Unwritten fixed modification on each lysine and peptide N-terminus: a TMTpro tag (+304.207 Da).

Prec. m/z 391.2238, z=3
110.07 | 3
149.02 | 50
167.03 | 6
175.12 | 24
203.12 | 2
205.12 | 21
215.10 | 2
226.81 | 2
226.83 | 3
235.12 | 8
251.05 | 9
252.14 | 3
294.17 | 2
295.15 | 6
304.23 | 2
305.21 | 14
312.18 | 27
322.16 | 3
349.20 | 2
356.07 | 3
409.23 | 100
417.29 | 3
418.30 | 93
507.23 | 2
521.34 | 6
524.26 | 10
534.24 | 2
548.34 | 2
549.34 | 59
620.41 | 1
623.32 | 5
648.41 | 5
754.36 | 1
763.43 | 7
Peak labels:
- 175.12: y1 +R
- 312.18: y2 +H
- 409.23: y3 +P
- 205.12: y3(2+)
- 524.26: y4 +D
- 623.32: y5 +V
- 754.36: y6 +M
- 418.30: b1 +L
- 549.34: b2 +M
- 648.41: b3 +V
- 763.43: b4 +D
- 294.17: y2-18
- 295.15: y2-17
- 507.23: y4-17
- 521.34: a2
- 620.41: a3
- 215.10: internal-VD
- 235.12: internal-PH
- 110.07: imm. H
- 305.21: cleaved tag
Top hit: LMVDPHR (99%)
Modifications: only the fixed ones; Elemental formula: C45[13C]7H87N13[15N]2O13S; Bond coverage: 6 of 6; Taxon: Bdellovibrio bacteriovorus; Observed mass: 1170.650 Da

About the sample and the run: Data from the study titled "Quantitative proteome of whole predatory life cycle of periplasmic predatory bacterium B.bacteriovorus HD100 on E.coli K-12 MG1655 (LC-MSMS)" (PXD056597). Source organism: Bdellovibrio bacteriovorus HD100. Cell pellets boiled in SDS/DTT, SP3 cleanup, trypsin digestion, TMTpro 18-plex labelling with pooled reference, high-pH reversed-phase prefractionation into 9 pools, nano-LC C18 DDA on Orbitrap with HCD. The sample: strain: HD100 and K-12 MG1655; material: cell pellet; genotype: wild type; medium: Ca/HEPES buffer. The peptides come from proteins digested with trypsin. What were the spectra measured on? Orbitrap Fusion Lumos.